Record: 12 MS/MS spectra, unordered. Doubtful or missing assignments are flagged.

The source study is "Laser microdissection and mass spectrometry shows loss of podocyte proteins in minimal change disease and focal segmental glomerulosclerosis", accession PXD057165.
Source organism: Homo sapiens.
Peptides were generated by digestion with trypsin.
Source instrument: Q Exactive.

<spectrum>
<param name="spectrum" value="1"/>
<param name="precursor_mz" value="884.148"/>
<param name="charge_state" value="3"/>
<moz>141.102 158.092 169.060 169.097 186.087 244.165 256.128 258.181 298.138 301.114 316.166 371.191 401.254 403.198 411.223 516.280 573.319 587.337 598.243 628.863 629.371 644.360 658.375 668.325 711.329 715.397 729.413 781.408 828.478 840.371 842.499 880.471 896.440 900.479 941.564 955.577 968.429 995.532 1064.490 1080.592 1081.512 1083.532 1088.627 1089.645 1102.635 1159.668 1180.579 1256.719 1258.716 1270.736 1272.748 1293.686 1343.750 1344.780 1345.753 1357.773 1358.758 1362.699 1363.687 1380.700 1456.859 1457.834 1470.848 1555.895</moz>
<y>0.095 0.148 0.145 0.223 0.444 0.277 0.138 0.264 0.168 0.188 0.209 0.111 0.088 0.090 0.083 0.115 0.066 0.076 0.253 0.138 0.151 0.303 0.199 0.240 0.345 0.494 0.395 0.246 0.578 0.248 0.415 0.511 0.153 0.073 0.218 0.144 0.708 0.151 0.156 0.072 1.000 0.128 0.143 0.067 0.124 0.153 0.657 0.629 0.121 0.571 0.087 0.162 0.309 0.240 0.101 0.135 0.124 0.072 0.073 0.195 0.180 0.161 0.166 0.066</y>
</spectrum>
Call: no reliable match

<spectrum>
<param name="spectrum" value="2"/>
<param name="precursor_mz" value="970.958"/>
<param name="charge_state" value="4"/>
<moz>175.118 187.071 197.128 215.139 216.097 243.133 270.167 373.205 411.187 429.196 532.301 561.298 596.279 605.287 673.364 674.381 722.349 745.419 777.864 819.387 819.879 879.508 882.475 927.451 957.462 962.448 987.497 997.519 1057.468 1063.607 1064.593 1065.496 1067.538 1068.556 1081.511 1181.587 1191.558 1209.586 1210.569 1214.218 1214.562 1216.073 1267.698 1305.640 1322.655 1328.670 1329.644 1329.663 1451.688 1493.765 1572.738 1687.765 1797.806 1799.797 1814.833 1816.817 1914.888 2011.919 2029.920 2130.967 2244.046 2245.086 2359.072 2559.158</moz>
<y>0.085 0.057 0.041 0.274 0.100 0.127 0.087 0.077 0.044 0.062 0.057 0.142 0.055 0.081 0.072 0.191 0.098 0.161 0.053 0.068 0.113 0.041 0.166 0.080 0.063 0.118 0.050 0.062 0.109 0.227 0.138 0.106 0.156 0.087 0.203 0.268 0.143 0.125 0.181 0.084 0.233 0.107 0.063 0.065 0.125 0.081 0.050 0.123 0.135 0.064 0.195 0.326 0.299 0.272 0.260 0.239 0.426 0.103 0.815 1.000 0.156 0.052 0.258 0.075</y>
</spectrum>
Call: EIGEATEHLTQLEADLTDVQDEN(+0.98)FNANHALSGLER
Match confidence: toss-up
Lower-ranked matches: EIGEATEHLTQLEADLTDVQDENFNAN(+0.98)HALSGLER [long shot]
Annotated peaks, taking the likeliest candidate:
175.118	y1+
187.071	int(GE)
215.139	a2+
243.133	b2+
411.187	b4-H2O+
429.196	b4+
561.298	y5+
596.279	b11-H2O++
605.287	b11++
674.381	y6+
722.349	y13++
745.419	y7+
777.864	y14-H2O++
819.387	b15++
882.475	y8+
962.448	b9-H2O+
1057.468	y19-NH3++
1081.511	b10+
1181.587	y11+
1191.558	b11-H2O+
1305.640	b12-NH3+
1322.655	b12+
1328.670	y12+
1329.663	y12+ 13C
1451.688	b13+
1572.738	y14+
1687.765	y15+
1797.806	y16-H2O+
1914.888	y17+
2011.919	y18-H2O+
2029.920	y18+
2130.967	y19+
2244.046	y20+
2359.072	y21+
2559.158	y23+

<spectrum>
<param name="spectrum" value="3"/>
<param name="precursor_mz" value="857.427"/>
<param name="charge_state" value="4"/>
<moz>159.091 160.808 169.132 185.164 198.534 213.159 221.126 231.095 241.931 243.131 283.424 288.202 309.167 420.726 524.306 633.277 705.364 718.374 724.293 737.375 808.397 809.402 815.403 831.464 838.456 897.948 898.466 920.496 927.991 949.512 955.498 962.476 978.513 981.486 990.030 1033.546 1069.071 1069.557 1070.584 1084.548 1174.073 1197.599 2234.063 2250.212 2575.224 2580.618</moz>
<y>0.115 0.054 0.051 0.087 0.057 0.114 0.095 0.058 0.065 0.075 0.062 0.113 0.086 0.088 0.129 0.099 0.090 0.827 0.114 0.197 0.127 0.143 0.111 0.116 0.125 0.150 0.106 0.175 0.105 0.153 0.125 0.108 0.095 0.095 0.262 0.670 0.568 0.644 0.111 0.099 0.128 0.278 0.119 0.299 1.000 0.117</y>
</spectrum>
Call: ETTDTDTADQVIASFK(+27.99)VLAGDKNFITAEELR
Match confidence: long shot
Lower-ranked matches: nothing close
Annotated peaks:
231.095	b2+
288.202	y2+
309.167	y5++
718.374	y6+
831.464	y7+
838.456	y15++
978.513	y8+
990.030	y17++
1033.546	y18++
1069.071	y19++
2250.212	y20+

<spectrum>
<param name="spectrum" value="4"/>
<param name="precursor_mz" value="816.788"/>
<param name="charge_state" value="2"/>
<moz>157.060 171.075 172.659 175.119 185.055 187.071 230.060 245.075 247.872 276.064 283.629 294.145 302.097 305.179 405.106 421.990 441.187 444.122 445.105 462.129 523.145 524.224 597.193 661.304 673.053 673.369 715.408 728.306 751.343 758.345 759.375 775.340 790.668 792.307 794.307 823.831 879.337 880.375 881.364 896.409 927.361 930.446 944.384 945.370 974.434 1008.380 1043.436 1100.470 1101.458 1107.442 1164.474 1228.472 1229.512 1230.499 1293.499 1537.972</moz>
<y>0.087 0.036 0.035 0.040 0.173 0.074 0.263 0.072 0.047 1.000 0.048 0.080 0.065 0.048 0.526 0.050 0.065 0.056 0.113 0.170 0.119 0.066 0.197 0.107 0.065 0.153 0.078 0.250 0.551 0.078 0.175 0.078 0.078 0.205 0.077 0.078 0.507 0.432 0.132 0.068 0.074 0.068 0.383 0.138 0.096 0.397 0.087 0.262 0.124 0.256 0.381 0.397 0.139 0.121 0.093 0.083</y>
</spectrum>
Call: C(+57.02)DEGYESGFMM(+31.99)M(+15.99)K
Match confidence: toss-up
Lower-ranked matches: C(+57.02)DEGYESGFM(+31.99)MM(+15.99)K [long shot]; C(+57.02)DEGYESGFM(+31.99)M(+15.99)MK [long shot]
Annotated peaks, taking the likeliest candidate:
276.064	b2+
294.145	y2+
302.097	int(DEG)
405.106	b3+
444.122	b4-H2O+
462.129	b4+
728.306	y6-CH4SO+
792.307	y6+
879.337	y7+
944.384	y8-CH4SO+
1008.380	y8+
1107.442	y9-CH4SO+
1164.474	y10-CH4SO+
1228.472	y10+

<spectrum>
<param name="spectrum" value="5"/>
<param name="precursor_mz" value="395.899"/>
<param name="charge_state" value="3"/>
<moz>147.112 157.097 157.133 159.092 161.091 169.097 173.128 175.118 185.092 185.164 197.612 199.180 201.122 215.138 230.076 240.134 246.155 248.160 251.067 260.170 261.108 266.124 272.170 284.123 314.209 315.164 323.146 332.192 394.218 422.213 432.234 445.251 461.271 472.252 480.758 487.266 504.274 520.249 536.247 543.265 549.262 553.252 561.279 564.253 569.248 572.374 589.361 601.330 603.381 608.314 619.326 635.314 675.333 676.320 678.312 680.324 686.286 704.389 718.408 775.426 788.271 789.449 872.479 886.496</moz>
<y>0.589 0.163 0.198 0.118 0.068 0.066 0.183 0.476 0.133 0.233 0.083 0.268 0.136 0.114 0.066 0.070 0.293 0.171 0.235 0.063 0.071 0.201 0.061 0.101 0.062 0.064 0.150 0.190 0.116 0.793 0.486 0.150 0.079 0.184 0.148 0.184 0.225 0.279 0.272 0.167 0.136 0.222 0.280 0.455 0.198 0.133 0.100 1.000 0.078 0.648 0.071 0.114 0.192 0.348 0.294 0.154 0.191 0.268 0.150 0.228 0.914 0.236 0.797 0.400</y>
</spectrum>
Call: unassigned

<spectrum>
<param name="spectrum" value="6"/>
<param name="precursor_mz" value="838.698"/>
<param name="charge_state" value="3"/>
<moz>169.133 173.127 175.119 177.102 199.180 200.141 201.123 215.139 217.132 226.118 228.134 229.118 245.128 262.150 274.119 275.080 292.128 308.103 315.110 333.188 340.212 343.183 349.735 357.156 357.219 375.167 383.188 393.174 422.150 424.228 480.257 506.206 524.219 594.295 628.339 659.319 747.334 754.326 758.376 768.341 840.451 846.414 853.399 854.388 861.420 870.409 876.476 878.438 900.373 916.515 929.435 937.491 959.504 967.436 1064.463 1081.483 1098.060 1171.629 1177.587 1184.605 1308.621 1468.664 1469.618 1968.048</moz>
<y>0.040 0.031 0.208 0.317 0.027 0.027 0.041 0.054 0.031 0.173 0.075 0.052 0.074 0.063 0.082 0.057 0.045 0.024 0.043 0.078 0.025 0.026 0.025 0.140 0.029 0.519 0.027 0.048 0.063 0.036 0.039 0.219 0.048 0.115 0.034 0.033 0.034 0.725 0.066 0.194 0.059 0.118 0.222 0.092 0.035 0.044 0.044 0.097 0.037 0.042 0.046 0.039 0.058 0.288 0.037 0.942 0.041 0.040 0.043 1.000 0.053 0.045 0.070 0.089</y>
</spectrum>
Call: (+57.02)-FSTMPFMFC(+57.02)NINNVC(+57.02)NFASR
Match confidence: likely
Lower-ranked matches: nothing close
Annotated peaks:
175.119	y1+
177.102	a1+
200.141	int(NI-CO)
228.134	int(NI)
245.128	y2-NH3+
262.150	y2+
274.119	b2-H2O+
275.080	int(C(+57.02)N)
292.128	b2+
308.103	int(FC(+57.02))
333.188	y3+
375.167	b3-H2O+
393.174	b3+
422.150	int(FC(+57.02)N)
480.257	y4+
506.206	b4-H2O+
524.219	b4+
594.295	y5+
754.326	y6+
768.341	b6+
853.399	y7+
967.436	y8+
1064.463	y9-NH3+
1081.483	y9+
1308.621	y11+
1468.664	y12+

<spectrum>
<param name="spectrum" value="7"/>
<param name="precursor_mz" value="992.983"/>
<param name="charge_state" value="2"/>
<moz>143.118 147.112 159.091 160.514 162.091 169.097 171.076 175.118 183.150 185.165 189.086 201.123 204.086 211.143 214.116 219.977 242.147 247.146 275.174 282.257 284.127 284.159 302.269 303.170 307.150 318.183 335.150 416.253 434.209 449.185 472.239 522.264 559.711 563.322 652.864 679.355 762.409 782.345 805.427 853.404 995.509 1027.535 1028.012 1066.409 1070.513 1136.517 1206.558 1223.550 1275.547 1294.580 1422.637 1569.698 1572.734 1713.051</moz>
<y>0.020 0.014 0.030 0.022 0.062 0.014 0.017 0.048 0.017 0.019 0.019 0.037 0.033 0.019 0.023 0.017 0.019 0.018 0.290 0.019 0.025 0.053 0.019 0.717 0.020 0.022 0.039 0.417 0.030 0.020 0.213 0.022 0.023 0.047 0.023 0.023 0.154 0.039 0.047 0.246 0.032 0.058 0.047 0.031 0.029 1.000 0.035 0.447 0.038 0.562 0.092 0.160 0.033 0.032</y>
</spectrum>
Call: (+26.02)-LYIFQASPADAGQYVC(+57.02)R
Match confidence: very likely
Lower-ranked matches: nothing close
Share of listed intensity explained: 76% | Bonds covered: 9 of 16
Annotated peaks:
169.097	int(PA)
175.118	y1+
275.174	a2+
303.170	b2+
335.150	y2+
416.253	b3+
563.322	b4+
762.409	b6+
853.404	y7+
1136.517	y10+
1223.550	y11+
1294.580	y12+
1422.637	y13+
1569.698	y14+

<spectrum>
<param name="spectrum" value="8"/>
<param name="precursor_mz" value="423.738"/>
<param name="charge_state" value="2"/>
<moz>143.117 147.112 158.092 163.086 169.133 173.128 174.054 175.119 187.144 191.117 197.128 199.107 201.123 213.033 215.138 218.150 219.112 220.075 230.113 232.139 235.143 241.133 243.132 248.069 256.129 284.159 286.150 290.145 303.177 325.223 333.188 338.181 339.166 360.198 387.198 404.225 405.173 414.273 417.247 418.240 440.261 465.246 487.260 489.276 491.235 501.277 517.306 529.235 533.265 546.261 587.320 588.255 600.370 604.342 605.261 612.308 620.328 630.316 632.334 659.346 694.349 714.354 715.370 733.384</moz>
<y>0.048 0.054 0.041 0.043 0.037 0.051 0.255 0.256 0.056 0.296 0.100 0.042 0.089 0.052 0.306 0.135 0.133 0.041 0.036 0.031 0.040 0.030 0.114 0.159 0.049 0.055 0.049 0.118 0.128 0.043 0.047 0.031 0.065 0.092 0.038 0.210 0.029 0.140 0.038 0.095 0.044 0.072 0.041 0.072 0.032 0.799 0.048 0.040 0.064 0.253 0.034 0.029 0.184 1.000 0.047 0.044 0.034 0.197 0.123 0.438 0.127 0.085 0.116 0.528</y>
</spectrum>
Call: LTVDKS(+27.99)R
Match confidence: toss-up
Lower-ranked matches: LTVDK(+27.99)SR [toss-up]; IESITQR [long shot]
Annotated peaks, taking the likeliest candidate:
158.092	y1-NH3+
175.119	y1+
187.144	a2+
197.128	b2-H2O+
215.138	b2+
290.145	y2+
418.240	y3+
533.265	y4+
632.334	y5+
715.370	y6-H2O+
733.384	y6+

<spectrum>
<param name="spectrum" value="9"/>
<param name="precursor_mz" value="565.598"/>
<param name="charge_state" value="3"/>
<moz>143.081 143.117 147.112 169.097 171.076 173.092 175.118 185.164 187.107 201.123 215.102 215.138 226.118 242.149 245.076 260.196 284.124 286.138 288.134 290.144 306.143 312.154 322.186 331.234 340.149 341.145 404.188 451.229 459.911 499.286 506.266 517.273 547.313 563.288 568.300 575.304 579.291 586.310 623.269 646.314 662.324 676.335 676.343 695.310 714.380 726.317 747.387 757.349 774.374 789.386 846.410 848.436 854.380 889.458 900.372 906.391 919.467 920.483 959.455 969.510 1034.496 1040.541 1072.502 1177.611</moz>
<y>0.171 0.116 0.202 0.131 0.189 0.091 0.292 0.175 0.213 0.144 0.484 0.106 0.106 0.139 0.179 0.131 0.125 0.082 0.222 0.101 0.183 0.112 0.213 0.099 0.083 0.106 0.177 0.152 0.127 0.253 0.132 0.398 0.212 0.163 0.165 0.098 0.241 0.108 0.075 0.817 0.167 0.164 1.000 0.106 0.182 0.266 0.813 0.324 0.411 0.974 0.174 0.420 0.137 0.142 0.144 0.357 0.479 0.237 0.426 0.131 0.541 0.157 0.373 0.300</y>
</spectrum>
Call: GP(+15.99)P(+15.99)GPQGP(+15.99)P(+15.99)GP(+15.99)P(+15.99)GPSFR
Match confidence: likely
Lower-ranked matches: nothing close
Annotated peaks:
143.081	a2+
171.076	b2+
175.118	y1+
284.124	b3+
322.186	y2+
341.145	b4+
506.266	y4+
563.288	y5+
623.269	b7+
676.343	y6+
789.386	y7+
846.410	y8+
906.391	b10+
959.455	y9+
1072.502	y10+

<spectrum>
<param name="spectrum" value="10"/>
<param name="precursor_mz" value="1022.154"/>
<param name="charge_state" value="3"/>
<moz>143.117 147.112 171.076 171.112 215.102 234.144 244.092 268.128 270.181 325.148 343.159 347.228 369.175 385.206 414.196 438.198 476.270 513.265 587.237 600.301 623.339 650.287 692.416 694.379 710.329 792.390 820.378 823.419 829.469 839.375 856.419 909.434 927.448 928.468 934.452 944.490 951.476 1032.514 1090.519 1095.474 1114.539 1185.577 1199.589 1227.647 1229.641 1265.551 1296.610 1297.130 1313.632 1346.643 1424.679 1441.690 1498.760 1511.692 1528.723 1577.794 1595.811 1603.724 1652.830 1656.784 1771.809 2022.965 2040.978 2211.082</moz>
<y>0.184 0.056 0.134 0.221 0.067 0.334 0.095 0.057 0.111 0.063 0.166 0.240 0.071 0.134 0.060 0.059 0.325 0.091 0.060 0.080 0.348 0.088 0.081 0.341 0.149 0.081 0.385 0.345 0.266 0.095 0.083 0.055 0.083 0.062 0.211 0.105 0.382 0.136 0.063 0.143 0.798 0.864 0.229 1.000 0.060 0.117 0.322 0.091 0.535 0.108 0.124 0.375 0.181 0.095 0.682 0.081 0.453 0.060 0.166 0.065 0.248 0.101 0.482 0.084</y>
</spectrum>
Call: GFP(+15.99)GPP(+15.99)GPDGLP(+15.99)GSMGPP(+15.99)GTPSVDHGFLVTR
Match confidence: long shot
Lower-ranked matches: nothing close
Annotated peaks:
268.128	int(P(+15.99)GP)
325.148	int(GPP(+15.99)G)
343.159	int(GTPS)
369.175	int(PP(+15.99)GT)
385.206	int(TPSV)
438.198	int(P(+15.99)GPP(+15.99)G)
692.416	y6+
829.469	y7+
927.448	y18-NH3++
944.490	y8+
1227.647	y11+
1297.130	y26++
1498.760	y14+
1577.794	y15-H2O+
1595.811	y15+
1652.830	y16+
2022.965	y20-H2O+
2040.978	y20+
2211.082	y22+

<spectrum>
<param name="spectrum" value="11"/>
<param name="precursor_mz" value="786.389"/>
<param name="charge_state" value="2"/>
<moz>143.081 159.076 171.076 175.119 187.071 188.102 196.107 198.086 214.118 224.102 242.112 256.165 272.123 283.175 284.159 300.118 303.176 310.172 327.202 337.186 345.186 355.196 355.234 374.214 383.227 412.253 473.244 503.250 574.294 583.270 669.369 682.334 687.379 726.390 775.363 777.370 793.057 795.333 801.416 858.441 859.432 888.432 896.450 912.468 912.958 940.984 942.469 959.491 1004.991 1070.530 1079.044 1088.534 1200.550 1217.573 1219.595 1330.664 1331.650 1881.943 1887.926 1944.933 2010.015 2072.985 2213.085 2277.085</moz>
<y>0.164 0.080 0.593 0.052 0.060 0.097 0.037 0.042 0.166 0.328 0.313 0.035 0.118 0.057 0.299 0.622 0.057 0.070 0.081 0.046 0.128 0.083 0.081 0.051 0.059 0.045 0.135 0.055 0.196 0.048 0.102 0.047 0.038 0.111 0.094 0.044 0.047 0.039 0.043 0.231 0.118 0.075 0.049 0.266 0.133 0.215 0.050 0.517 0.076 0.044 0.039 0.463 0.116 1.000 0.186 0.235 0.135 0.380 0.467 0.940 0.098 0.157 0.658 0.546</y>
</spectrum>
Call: (+26.02)-NTIEETGNLAEQAR
Match confidence: likely
Lower-ranked matches: nothing close
Annotated peaks:
175.119	y1+
214.118	a2+
224.102	b2-H2O+
242.112	b2+
327.202	a3+
337.186	b3-H2O+
355.196	b3+
374.214	y3+
503.250	y4+
574.294	y5+
669.369	y6-H2O+
687.379	y6+
777.370	parent-H2O++
801.416	y7+
858.441	y8+
942.469	y9-NH3+
959.491	y9+
1070.530	y10-H2O+
1088.534	y10+
1200.550	y11-NH3+
1217.573	y11+
1330.664	y12+

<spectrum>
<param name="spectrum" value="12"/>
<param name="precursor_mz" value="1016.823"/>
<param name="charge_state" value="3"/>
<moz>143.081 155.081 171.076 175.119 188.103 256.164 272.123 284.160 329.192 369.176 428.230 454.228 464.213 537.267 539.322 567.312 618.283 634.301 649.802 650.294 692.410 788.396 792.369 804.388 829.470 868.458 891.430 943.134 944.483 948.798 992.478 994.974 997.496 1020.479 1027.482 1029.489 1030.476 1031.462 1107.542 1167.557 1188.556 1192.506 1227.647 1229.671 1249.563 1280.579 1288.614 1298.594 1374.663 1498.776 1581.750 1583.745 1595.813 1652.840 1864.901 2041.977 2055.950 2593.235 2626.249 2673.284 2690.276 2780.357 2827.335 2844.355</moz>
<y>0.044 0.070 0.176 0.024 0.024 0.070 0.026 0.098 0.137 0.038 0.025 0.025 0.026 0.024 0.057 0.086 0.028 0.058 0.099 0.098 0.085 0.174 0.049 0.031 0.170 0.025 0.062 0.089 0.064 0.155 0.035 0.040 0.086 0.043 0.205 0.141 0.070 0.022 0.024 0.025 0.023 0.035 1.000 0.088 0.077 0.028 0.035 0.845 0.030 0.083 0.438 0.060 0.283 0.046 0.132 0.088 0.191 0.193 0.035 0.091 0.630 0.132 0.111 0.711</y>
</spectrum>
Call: GFPGPPGPDGLP(+15.99)GSM(+15.99)GPP(+15.99)GTPSVDHGFLVTR
Match confidence: long shot
Lower-ranked matches: GFPGPP(+15.99)GPDGLP(+15.99)GSMGPP(+15.99)GTPSVDHGFLVTR [long shot]
Annotated peaks, taking the likeliest candidate:
143.081	int(P(+15.99)G-CO)
155.081	int(PG)
171.076	int(P(+15.99)G)
175.119	y1+
272.123	int(P(+15.99)GT)
284.160	int(GLP(+15.99))
369.176	int(PP(+15.99)GT)
464.213	int(PPGPD)
537.267	int(PGPDGL)
692.410	y6+
829.470	y7+
891.430	y17-H2O++
944.483	y8+
992.478	b11+
1020.479	y20-NH3++
1227.647	y11+
1288.614	y26-NH3++
1498.776	y14+
1595.813	y15+
1652.840	y16+
2593.235	y26+
2673.284	y27-NH3+
2690.276	y27+
2780.357	y29-CH4SO+
2827.335	y29-NH3+
2844.355	y29+